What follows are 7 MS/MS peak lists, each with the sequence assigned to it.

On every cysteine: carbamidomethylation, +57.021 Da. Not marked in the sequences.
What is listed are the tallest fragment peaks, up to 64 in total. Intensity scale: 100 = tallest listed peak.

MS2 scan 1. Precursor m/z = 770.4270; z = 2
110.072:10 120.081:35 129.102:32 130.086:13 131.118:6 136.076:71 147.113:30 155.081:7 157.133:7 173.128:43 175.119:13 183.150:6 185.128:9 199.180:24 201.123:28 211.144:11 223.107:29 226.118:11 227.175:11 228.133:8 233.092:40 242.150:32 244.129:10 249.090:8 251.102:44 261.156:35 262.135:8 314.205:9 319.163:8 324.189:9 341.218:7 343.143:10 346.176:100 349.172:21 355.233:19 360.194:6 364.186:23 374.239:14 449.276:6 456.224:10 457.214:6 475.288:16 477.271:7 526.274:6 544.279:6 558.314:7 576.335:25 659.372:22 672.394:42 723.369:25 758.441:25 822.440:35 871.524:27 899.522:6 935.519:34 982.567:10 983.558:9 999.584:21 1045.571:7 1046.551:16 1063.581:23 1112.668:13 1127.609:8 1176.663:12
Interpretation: YSLLQLVM(+15.99)TTLNK - firm, 99%
Marked peaks: 147.113: y1, 261.156: y2, 374.239: y3, 475.288: y4, 576.335: y5, 723.369: y6, 822.440: y7, 935.519: y8, 1063.581: y9, 1176.663: y10, 251.102: b2, 364.186: b3, 477.271: b4, 129.102: y1-H2O, 130.086: y1-NH3, 244.129: y2-NH3, 659.372: y6-CH4SO, 758.441: y7-CH4SO, 871.524: y8-CH4SO, 999.584: y9-CH4SO, 1045.571: y9-H2O, 1046.551: y9-NH3, 1112.668: y10-CH4SO, 233.092: b2-H2O, 346.176: b3-H2O, 223.107: a2, 449.276: a4, 173.128: internal-SL-CO, 199.180: internal-LL-CO, 201.123: internal-SL, 227.175: internal-LL, 228.133: internal-LN, 242.150: internal-LQ, 249.090: internal-M(+15.99)T, 314.205: internal-SLL, 341.218: internal-QLV, 355.233: internal-LLQ, 360.194: internal-LVM(+15.99), 136.076: Imm-Y

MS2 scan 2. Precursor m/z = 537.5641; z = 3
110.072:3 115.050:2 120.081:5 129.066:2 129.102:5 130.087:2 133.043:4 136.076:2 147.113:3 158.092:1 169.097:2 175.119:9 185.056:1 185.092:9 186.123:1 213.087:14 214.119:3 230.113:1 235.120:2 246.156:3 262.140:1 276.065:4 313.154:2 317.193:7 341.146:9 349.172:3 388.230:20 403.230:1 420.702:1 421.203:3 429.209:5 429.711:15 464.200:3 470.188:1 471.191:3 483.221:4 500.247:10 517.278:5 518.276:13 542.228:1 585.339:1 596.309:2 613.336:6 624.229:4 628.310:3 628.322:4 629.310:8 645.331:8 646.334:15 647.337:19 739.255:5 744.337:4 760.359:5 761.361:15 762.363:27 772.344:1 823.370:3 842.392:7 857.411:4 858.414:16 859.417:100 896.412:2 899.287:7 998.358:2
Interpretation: KEGNALVCDCDSDK - good, 90%
Marked peaks: 147.113: y1, 262.140: y2, 349.172: y3, 464.200: y4, 624.229: y5, 739.255: y6, 899.287: y7, 998.358: y8, 429.209: b4, 500.247: b5, 613.336: b6, 129.102: y1-H2O, 130.087: y1-NH3, 483.221: b5-NH3, 596.309: b6-NH3, 585.339: a6, 133.043: Imm-C(cam)

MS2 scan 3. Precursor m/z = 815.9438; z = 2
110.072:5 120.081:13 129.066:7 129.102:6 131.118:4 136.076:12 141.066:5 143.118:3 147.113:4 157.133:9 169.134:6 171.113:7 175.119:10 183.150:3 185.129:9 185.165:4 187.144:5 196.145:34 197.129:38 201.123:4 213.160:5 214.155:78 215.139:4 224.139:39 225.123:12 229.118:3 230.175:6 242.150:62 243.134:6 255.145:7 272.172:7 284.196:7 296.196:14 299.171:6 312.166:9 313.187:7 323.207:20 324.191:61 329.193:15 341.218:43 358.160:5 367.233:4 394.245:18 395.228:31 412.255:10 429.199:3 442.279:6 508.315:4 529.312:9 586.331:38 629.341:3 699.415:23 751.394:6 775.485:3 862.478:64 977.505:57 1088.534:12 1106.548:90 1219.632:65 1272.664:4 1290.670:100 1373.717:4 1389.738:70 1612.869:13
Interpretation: QLVALEDYLGSLGPR - firm, 99%
Marked peaks: 175.119: y1, 272.172: y2, 329.193: y3, 442.279: y4, 529.312: y5, 586.331: y6, 699.415: y7, 862.478: y8, 977.505: y9, 1106.548: y10, 1219.632: y11, 1290.670: y12, 1389.738: y13, 242.150: b2, 341.218: b3, 412.255: b4, 255.145: y2-NH3, 312.166: y3-NH3, 1088.534: y10-H2O, 1272.664: y12-H2O, 224.139: b2-H2O, 225.123: b2-NH3, 323.207: b3-H2O, 324.191: b3-NH3, 394.245: b4-H2O, 395.228: b4-NH3, 508.315: b5-NH3, 751.394: b7-H2O, 214.155: a2, 143.118: internal-VA-CO, 157.133: internal-AL-CO, 171.113: internal-VA, 185.129: internal-AL, 185.165: internal-LV-CO, 201.123: internal-SL, 213.160: internal-LV, 215.139: internal-LE-CO, 243.134: internal-LE, 284.196: internal-LVA, 358.160: internal-LED, 429.199: internal-ALED, 136.076: Imm-Y

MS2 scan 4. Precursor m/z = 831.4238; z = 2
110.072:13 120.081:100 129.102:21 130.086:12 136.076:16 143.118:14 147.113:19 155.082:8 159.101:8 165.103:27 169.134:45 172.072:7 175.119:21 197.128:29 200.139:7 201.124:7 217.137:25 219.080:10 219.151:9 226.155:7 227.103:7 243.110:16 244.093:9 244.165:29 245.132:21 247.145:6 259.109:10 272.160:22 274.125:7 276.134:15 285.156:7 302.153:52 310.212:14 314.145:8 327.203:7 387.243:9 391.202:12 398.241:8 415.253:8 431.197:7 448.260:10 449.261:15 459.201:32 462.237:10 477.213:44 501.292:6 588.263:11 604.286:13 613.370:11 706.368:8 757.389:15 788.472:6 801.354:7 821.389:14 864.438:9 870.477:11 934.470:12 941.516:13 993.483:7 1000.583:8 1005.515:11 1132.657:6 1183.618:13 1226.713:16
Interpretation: LMGINQAIDMIAM(+15.99)PK - firm, 99%
Marked peaks: 147.113: y1, 244.165: y2, 391.202: y3, 462.237: y4, 706.368: y6, 821.389: y7, 934.470: y8, 1005.515: y9, 245.132: b2, 302.153: b3, 129.102: y1-H2O, 130.086: y1-NH3, 226.155: y2-H2O, 327.203: y3-CH4SO, 398.241: y4-CH4SO, 757.389: y7-CH4SO, 870.477: y8-CH4SO, 941.516: y9-CH4SO, 1183.618: y11-CH4SO, 217.137: a2, 285.156: internal-GIN, 314.145: internal-NQA, 431.197: internal-AIDM

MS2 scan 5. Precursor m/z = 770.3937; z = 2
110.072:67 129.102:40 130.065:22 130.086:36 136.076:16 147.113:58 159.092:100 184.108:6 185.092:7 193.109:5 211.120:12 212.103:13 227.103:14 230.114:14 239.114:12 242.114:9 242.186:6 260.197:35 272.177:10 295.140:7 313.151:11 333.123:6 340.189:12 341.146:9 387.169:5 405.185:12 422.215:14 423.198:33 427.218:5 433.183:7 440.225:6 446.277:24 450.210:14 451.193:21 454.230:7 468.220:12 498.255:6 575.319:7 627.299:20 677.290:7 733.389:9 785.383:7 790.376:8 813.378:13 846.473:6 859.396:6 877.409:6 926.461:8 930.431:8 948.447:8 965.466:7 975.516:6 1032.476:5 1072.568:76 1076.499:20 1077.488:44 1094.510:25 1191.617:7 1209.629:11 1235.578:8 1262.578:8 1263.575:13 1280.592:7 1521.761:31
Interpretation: QTTHPELSAEWLK - firm, 99%
From protein: 26S proteasome non-ATPase regulatory subunit 13 (LOC118280467, A0A2H1VPB4)
Marked peaks: 147.113: y1, 260.197: y2, 446.277: y3, 575.319: y4, 733.389: y6, 846.473: y7, 975.516: y8, 1072.568: y9, 1209.629: y10, 230.114: b2, 468.220: b4, 965.466: b9, 1094.510: b10, 1280.592: b11, 129.102: y1-H2O, 130.086: y1-NH3, 242.186: y2-H2O, 1191.617: y10-H2O, 212.103: b2-H2O, 313.151: b3-H2O, 450.210: b4-H2O, 451.193: b4-NH3, 677.290: b6-NH3, 790.376: b7-NH3, 877.409: b8-NH3, 948.447: b9-NH3, 1076.499: b10-H2O, 1077.488: b10-NH3, 1262.578: b11-H2O, 1263.575: b11-NH3, 440.225: a4, 211.120: internal-TH-CO, 227.103: internal-PE, 239.114: internal-TH, 340.189: internal-PEL, 387.169: internal-AEW, 427.218: internal-PELS, 498.255: internal-PELSA, 627.299: internal-PELSAE, 110.072: Imm-H, 159.092: Imm-W

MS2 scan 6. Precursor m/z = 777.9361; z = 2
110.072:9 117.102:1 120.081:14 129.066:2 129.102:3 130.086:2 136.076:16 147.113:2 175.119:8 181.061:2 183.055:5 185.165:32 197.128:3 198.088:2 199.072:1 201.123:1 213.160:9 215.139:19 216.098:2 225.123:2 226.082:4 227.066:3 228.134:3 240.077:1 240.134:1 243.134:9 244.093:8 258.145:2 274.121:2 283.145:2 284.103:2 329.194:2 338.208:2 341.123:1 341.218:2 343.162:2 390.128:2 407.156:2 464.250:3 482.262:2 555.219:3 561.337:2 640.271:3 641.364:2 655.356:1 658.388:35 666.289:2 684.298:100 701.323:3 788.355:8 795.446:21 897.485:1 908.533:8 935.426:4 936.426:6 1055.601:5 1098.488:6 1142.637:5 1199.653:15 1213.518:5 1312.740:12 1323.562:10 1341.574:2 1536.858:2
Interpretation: EILGSFLHPSTVVR - firm, 99%
Marked peaks: 175.119: y1, 561.337: y5, 658.388: y6, 795.446: y7, 908.533: y8, 1055.601: y9, 1142.637: y10, 1199.653: y11, 1312.740: y12, 243.134: b2, 897.485: b8, 641.364: y6-NH3, 225.123: b2-H2O, 338.208: b3-H2O, 482.262: b5-H2O, 215.139: a2, 240.134: internal-LGS-H2O, 258.145: internal-LGS, 110.072: Imm-H, 120.081: Imm-F

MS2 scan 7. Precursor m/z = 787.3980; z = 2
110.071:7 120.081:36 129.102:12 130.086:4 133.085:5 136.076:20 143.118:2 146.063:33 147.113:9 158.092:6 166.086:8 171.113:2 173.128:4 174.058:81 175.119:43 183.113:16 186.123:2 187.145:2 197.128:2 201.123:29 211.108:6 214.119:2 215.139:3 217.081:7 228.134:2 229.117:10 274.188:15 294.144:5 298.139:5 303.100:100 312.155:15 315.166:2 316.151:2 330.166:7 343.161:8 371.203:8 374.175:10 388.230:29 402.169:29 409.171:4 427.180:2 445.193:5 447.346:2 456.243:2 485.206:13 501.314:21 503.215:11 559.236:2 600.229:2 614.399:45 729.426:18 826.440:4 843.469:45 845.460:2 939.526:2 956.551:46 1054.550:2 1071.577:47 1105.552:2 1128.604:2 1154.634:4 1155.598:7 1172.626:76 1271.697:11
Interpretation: (+42.01)-MEVTDLNDLLNVR - firm, 99%
From protein: DNA-binding protein Ets97D (LOC118280318, A0A9R0ETG3)
Marked peaks: 175.119: y1, 274.188: y2, 388.230: y3, 501.314: y4, 614.399: y5, 729.426: y6, 843.469: y7, 956.551: y8, 1071.577: y9, 1172.626: y10, 1271.697: y11, 174.058: b1, 303.100: b2, 402.169: b3, 503.215: b4, 158.092: y1-NH3, 371.203: y3-NH3, 826.440: y7-NH3, 939.526: y8-NH3, 1054.550: y9-NH3, 1155.598: y10-NH3, 485.206: b4-H2O, 600.229: b5-H2O, 146.063: a1, 374.175: a3, 173.128: internal-VT-CO, 183.113: internal-VT-H2O, 186.123: internal-NV-CO, 201.123: internal-VT, 211.108: internal-EV-H2O, 214.119: internal-NV, 217.081: internal-TD, 228.134: internal-LN, 229.117: internal-EV, 298.139: internal-VTD-H2O, 312.155: internal-EVT-H2O, 316.151: internal-VTD, 330.166: internal-EVT, 343.161: internal-DLN, 445.193: internal-EVTD, 456.243: internal-LNDL

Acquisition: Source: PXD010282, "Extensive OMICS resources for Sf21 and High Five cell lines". The study's record names Spodoptera frugiperda and Trichoplusia ni. The proteins underwent trypsin digestion. Where isotope peaks gave a fragment's charge, it was converted to its singly charged m/z.